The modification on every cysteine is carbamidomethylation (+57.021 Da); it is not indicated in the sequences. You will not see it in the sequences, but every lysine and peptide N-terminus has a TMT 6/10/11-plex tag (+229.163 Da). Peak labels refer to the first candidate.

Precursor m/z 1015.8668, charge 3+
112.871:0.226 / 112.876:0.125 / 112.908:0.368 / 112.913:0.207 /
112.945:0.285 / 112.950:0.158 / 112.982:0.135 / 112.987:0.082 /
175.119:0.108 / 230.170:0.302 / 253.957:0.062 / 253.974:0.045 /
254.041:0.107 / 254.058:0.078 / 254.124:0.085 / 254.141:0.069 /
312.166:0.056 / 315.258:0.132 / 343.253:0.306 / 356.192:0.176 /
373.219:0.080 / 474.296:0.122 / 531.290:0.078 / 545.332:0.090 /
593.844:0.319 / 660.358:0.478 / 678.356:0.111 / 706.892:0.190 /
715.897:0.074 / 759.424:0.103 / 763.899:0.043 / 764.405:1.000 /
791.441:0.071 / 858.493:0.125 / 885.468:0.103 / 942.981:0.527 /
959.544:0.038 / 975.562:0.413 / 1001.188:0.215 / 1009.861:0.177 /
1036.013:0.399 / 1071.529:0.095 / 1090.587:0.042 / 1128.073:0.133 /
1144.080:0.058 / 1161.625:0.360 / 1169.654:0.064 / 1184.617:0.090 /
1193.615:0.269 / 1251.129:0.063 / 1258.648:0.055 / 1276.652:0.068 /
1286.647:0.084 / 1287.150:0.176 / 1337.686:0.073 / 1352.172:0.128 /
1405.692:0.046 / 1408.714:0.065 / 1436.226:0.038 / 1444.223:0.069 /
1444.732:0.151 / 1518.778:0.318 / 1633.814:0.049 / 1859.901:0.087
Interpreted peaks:
- y_1 +R, 175.12
- y_3 +PT, 373.22
- y_5 +GT, 531.29
- y_6 +F, 678.36
- y_7 +I, 791.44
- y_9 +AI, 975.56
- y_10 +D, 1090.59
- y_11 +A, 1161.63
- y_12 +D, 1276.65
- y_13 +E, 1405.69
- y_14 +L, 1518.78
- y_15 +D, 1633.81
- y_17 +PE, 1859.90
- y_21++, 1144.08
- y_22++ +V, 1193.62
- y_23++ +D, 1251.13
- y_25++ +MA, 1352.17
- b_1 +L, 343.25
- b_2 +M, 474.30
- b_3 +A, 545.33
- b_4 +D, 660.36
- b_5 +V, 759.42
- b_6 +V, 858.49
- b_7 +T, 959.54
- b_9++ +AR, 593.84
- b_11++ +PE, 706.89
- b_12++ +D, 764.41
- b_14++ +LE, 885.47
- b_15++ +D, 942.98
- b_17++ +AD, 1036.01
- b_18++ +A, 1071.53
- b_19++ +I, 1128.07
- b_20++ +I, 1184.62
- b_25++, 1436.23
- y_3-NH3, 356.19
- y_12-H2O, 1258.65
- b_9-NH3, 1169.65
- a_1, 315.26
- parent-H2O+++, 1009.86
- tag ion, 230.17
Top hit: LMADVVTARPEDLEDADAIIFGTPTR, 0.99
Theoretical neutral mass: 3044.5691 Da; Error: +3.1 ppm; Intensity explained: 71%; Backbone bonds with an ion: 21 of 25; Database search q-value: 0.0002; Neutral mass: 3044.579 Da; Stretches of unproven order: A8-R9, P10-E11, G22-T23, P24-T25

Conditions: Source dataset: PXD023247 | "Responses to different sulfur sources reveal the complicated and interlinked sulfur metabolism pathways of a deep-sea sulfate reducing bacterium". Organism(s): Oceanidesulfovibrio marinus. Sample details: run type: fraction series; strain: CS1; material: cells. Proteolysis: trypsin. Mass spectrometer: Q Exactive Plus. Fragmentation method: HCD.